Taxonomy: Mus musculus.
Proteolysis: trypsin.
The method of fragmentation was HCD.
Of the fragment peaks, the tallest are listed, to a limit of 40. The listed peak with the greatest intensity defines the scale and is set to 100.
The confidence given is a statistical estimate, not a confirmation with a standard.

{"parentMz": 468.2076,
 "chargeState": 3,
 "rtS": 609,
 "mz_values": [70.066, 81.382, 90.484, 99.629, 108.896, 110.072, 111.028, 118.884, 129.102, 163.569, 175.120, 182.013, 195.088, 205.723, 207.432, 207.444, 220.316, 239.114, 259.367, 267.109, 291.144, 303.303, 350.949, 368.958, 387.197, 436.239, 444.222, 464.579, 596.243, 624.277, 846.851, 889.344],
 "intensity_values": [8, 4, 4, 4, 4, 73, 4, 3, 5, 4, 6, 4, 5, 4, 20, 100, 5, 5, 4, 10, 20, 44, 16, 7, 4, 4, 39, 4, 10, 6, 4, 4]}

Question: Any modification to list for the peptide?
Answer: No, none to report.

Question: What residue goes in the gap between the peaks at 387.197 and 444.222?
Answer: Taking the difference yields 57.025, in agreement with glycine (G), residue mass 57.021.

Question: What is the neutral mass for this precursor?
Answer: 1401.601 Da [(m/z − 1.00728) × 3].

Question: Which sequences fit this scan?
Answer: HEQSGGPEHGPDR
Confidence: 0.99

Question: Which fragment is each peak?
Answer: [(175.120, "y1"), (387.197, "y3"), (444.222, "y4"), (291.144, "y5(2+)"), (267.109, "b2"), (596.243, "b6"), (624.277, "y12-18(2+)"), (239.114, "a2"), (195.088, "HG internal"), (70.066, "imm. P"), (110.072, "imm. H")]

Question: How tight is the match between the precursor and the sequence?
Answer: The calculated m/z comes out at 468.2080, for an error of -0.8 ppm.

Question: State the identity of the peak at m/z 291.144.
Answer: It is y5(2+) at m/z 291.144: the last 5 residues (HGPDR), charge 2+.

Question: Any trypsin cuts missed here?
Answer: Zero.

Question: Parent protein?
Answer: pre-mRNA 3' end processing protein WDR33 (Wdr33, Q8K4P0), residues 969 to 981.